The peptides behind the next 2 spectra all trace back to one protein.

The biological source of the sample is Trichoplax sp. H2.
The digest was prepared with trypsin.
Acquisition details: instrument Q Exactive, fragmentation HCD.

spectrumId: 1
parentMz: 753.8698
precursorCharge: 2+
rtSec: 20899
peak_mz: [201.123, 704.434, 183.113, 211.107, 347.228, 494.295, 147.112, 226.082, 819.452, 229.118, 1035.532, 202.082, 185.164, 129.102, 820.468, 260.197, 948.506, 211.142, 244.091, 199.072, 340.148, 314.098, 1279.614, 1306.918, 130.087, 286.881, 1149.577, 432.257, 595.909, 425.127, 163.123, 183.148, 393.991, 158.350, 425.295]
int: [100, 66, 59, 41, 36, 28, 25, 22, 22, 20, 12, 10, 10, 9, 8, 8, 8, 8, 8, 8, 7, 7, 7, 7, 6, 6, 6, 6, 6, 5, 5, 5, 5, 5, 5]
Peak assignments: 147.112 -> y1 +K | 260.197 -> y2 +L | 347.228 -> y3 +S | 494.295 -> y4 +F | 704.434 -> y6 +PI | 819.452 -> y7 +D | 948.506 -> y8 +E | 1035.532 -> y9 +S | 1149.577 -> y10 +N | 229.118 -> b2 +EV | 129.102 -> y1-H2O | 130.087 -> y1-NH3 | 211.107 -> b2-H2O | 340.148 -> b3-H2O | 201.123 -> a2 | 183.148 -> internal-PI-CO | 202.082 -> internal-NS | 211.142 -> internal-PI | 226.082 -> internal-EN-H2O | 244.091 -> internal-EN
Sequence: EVENSEDPIFSLK
Estimated confidence: 99%

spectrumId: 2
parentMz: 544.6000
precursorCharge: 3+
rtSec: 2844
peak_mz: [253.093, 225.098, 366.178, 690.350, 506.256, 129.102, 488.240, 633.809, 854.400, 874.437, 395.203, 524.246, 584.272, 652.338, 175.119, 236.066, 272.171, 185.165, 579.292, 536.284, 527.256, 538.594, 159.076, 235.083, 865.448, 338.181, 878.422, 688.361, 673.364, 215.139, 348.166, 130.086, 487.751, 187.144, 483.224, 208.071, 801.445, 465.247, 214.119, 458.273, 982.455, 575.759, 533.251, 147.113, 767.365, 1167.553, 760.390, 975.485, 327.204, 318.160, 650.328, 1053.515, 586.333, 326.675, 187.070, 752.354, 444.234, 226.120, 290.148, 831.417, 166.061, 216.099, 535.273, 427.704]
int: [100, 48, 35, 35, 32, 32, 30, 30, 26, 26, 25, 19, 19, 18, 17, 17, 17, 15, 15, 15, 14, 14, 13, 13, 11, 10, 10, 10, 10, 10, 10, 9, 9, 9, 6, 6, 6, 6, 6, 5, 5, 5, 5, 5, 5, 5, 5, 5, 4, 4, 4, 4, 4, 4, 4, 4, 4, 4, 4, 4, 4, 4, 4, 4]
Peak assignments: 175.119 -> y1 +R | 338.181 -> y2 +Y | 395.203 -> y3 +G | 524.246 -> y4 +E | 652.338 -> y5 +K | 326.675 -> y5++ | 767.365 -> y6 +D | 854.400 -> y7 +S | 427.704 -> y7++ | 982.455 -> y8 +Q | 527.256 -> y9++ +A | 1167.553 -> y10 +N | 584.272 -> y10++ | 633.809 -> y11++ +V | 690.350 -> y12++ +L | 506.256 -> y13+++ +H | 253.093 -> b2 +DH | 366.178 -> b3 +L | 465.247 -> b4 +V | 579.292 -> b5 +N | 290.148 -> b5++ | 650.328 -> b6 +A | 318.160 -> y5-NH3++ | 483.224 -> y8-NH3++ | 575.759 -> y10-NH3++ | 235.083 -> b2-H2O | 348.166 -> b3-H2O | 225.098 -> a2 | 538.594 -> parent-H2O+++ | 159.076 -> internal-EG-CO | 187.070 -> internal-EG | 214.119 -> internal-VN | 216.099 -> internal-QS | 327.204 -> internal-LVN
Sequence: DHLVNAQSDKEGYR
Estimated confidence: 99%

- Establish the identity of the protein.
  Vinculin (TRIADDRAFT_52110, B3RLT1, Trichoplax adhaerens).

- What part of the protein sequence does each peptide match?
  DHLVNAQSDKEGYR (273-286), EVENSEDPIFSLK (534-546).

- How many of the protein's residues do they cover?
  Coverage: 27 of 871 residues, 3%.